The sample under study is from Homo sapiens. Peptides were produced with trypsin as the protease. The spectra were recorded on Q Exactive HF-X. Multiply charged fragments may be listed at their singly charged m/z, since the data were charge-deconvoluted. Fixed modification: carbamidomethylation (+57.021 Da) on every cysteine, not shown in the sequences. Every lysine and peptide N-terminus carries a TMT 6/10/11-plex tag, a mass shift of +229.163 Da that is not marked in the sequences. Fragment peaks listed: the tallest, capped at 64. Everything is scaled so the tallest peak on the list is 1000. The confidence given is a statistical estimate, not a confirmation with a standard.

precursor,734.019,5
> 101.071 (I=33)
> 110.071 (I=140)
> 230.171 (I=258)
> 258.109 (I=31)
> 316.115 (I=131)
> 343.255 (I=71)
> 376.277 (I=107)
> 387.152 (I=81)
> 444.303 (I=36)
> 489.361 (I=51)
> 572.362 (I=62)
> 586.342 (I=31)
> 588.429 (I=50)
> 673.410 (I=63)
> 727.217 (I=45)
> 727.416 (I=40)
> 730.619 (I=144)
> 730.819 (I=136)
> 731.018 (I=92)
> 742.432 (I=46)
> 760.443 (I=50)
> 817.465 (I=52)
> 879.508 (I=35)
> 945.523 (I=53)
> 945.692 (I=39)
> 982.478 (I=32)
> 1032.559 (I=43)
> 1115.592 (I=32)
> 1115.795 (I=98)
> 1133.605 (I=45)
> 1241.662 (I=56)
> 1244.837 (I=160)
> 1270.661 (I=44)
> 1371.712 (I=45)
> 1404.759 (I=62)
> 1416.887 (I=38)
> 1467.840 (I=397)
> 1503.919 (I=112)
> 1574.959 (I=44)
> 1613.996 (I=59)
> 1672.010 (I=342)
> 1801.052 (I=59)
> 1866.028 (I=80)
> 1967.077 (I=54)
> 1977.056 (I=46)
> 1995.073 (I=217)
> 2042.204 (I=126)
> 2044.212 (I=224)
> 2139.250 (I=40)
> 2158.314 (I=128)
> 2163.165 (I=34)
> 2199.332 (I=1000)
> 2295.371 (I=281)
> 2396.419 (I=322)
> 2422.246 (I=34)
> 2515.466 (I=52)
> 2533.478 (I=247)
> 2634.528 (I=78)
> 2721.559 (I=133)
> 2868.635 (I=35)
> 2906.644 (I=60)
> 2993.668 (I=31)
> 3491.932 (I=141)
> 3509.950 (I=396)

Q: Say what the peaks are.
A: 1672.01 [y12] | 2396.42 [y16] | 2295.37 [y15] | 230.17 [tag ion] | 2533.48 [y17] | 1995.07 [b14] | 1244.84 [y7] | 730.62 [p-17^5+] | 110.07 [imm(H)] | 730.82 [p-17^5+ iso1] | 2721.56 [y19] | 2158.31 [y14] | 1503.92 [y10] | 376.28 [y1] | 1115.80 [y6] | 731.02 [p-17^5+ iso2] | 1866.03 [b13] | 2634.53 [y18] | 343.26 [b1] | 673.41 [b4] | 572.36 [b3] | 2906.64 [y21] | 1801.05 [y13] | 1967.08 [a14] | 945.52 [b7] | 2515.47 [y17-18] | 817.47 [b6] | 489.36 [y2] | 760.44 [b5] | 588.43 [y3] | 1977.06 [b14-18] | 742.43 [b5-18] | 1133.61 [b9] | 1371.71 [b11] | 1270.66 [b10] | 1574.96 [y11] | 1032.56 [b8] | 945.69 [y4] | 1416.89 [y9] | 444.30 [b2] | 2422.25 [b19] | 2163.17 [b16] | 101.07 [imm(Q)] | 1115.59 [b9-18] | 2993.67 [y22]

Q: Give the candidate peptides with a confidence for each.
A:
  LTQTSGQSTHTHKEPASGDEGIKVLK: 99%